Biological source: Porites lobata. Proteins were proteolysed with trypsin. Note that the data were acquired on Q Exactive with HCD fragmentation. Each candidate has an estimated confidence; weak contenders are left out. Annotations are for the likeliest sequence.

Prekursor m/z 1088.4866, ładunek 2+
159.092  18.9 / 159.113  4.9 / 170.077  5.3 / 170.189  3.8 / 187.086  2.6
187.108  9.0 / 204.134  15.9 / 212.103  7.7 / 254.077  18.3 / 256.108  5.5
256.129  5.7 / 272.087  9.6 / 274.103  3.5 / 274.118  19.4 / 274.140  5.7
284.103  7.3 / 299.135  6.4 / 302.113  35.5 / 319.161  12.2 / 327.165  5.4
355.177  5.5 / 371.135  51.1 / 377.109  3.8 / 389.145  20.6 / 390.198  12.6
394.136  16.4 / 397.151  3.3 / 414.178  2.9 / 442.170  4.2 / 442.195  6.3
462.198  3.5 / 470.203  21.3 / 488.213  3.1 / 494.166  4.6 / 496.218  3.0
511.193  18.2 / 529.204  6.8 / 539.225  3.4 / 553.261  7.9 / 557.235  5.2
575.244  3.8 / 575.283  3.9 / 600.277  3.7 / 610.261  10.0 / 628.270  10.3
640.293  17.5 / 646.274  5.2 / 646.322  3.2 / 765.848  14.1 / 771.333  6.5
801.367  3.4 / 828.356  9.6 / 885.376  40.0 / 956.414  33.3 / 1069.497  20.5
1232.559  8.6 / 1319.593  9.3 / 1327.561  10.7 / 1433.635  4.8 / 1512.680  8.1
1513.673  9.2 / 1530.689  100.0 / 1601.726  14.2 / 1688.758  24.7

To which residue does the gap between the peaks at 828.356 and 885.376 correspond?
The gap is 57.020, which matches glycine (G), residue mass 57.021.

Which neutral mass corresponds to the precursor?
2174.959 Da, i.e. (m/z − 1.00728) × 2.

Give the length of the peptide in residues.
The peptide is 21 residues long.

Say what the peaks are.
159.092 is imm(W) | 187.108 is y(2)-NH3 | 204.134 is y(2) | 212.103 is internal PN | 256.129 is internal SAP | 274.118 is a(2) | 274.140 is internal SVS | 284.103 is b(2)-H2O | 299.135 is internal PNS | 302.113 is b(2) | 319.161 is y(3) | 371.135 is b(3)-H2O | 389.145 is b(3) | 390.198 is y(4) | 462.198 is internal PNSY | 470.203 is b(4)-H2O | 488.213 is b(4) | 553.261 is y(5) | 557.235 is b(5)-H2O | 575.244 is b(5) | 575.283 is internal PNSYL | 628.270 is b(6)-H2O | 640.293 is y(6) | 646.322 is internal PNSYLA | 765.848 is y(15)++ | 771.333 is y(7) | 801.367 is y(16)++ | 828.356 is y(8) | 885.376 is y(9) | 956.414 is y(10) | 1069.497 is y(11) | 1232.559 is y(12) | 1319.593 is y(13) | 1433.635 is y(14) | 1512.680 is y(15)-H2O | 1513.673 is y(15)-NH3 | 1530.689 is y(15) | 1601.726 is y(16) | 1688.758 is y(17)

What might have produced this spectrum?
DWSVSAPNSYLAGGMSYADGK, 99%

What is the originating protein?
THD domain-containing protein (PLOB_00044059, A0ABN8SIK4), residues 58 to 78.

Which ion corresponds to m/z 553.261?
m/z 553.261, ion y(5), the last 5 residues (YADGK), charge 1+.